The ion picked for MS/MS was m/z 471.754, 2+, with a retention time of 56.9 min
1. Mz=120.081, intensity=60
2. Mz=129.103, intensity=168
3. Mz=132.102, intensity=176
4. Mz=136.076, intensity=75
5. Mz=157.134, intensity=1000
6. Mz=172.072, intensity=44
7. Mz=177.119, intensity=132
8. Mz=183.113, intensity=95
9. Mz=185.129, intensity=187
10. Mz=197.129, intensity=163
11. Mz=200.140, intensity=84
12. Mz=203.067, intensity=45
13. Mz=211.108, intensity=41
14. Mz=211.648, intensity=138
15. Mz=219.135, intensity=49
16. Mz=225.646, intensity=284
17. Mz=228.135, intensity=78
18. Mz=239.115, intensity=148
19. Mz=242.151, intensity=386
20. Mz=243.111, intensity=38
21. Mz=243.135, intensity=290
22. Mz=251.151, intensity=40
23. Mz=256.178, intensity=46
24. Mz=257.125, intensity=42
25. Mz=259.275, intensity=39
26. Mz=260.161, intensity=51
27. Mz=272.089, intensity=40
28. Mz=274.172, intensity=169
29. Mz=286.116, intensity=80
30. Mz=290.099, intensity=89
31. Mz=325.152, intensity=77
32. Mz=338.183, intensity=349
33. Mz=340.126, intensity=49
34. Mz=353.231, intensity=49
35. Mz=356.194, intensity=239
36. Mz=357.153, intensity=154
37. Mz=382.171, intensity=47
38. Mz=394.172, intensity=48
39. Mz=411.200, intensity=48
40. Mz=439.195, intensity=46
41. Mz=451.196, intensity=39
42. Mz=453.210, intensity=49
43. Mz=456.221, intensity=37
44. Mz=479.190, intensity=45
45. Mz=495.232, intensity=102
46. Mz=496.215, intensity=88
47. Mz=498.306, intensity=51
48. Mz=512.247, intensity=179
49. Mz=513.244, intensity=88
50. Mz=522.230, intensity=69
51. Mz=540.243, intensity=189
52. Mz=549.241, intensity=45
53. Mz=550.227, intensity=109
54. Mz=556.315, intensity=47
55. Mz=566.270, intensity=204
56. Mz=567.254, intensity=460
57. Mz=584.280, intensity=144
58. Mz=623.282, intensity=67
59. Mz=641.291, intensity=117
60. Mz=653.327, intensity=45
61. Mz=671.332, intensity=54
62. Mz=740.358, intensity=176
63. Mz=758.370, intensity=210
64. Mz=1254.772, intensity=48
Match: QVNGNAVQL (0.98)
PTMs: none | Theoretical neutral mass: 941.4930 Da | Matched intensity: 32% | Bonds covered: 5 of 8 | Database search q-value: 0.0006 | Source protein: Heterogeneous nuclear ribonucleoprotein R (HNRNPR, O43390) | Measured neutral mass: 941.493 Da | Order not fixed by the main ion series: Q1-V2, N3-N5
Peak identities: 132.102 is y1 | 260.161 is y2 | 228.135 is b2 | 513.244 is b5 | 584.280 is b6 | 242.151 is y2-H2O | 243.135 is y2-NH3 | 211.108 is b2-NH3 | 325.152 is b3-NH3 | 382.171 is b4-NH3 | 495.232 is b5-H2O | 496.215 is b5-NH3 | 566.270 is b6-H2O | 567.254 is b6-NH3 | 200.140 is a2 | 243.111 is internal-GNA | 286.116 is internal-NGN | 357.153 is internal-NGNA

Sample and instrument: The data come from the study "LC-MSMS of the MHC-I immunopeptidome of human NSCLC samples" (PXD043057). This one is from Homo sapiens. Sample details: material: lung tumor tissue; clinical group: non-small cell lung carcinoma; extract: MHC class I immunoprecipitation (W6/32), eluted peptides. Proteolytic digestion was not part of the sample preparation. Run on orbitrap.